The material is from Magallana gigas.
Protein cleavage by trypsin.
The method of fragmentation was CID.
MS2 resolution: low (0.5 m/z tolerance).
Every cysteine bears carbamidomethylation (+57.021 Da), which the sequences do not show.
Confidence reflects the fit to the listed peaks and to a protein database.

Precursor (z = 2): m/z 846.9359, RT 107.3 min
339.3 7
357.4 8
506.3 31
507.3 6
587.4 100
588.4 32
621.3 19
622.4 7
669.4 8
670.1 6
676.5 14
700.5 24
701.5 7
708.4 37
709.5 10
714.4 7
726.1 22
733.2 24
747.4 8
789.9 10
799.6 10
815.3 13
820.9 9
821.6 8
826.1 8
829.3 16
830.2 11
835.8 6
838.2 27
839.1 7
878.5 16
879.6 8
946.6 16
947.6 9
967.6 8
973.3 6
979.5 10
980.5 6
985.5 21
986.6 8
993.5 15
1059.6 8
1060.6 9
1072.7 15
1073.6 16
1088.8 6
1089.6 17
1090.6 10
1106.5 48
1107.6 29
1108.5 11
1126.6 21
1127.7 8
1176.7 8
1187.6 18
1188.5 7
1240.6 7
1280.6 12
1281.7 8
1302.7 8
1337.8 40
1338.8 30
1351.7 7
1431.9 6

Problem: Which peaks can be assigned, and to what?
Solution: y5 = 587.4, y6 = 700.5, y7 = 799.6, y8 = 946.6, y9 = 1059.6, y10 = 1187.6, y11 = 1302.7, y12(2+) = 708.4, b4 = 506.3, b6 = 747.4, b8 = 993.5, b9 = 1106.5, b12 = 1431.9, b9-NH3 = 1089.6, parent-H2O(2+) = 838.2, b4 M+1 = 507.3, y5 M+1 = 588.4, y6 M+1 = 701.5, y8 M+1 = 947.6, b9-NH3 M+1 = 1090.6, b9 M+1 = 1107.6, y10 M+1 = 1188.5

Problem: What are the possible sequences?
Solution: YNIDQIM(ox)VIPEVSR [0.99]

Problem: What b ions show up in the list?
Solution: b4, b6, b8, b9 and b12.

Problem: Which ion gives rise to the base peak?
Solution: Peak at m/z 587.4, assigned y5: the last 5 residues (PEVSR), charge 1+.

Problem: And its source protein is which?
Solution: TraB domain-containing protein (A0A8W8M6V3), residues 361 to 374; the same sequence is also encoded elsewhere (other genes: 5).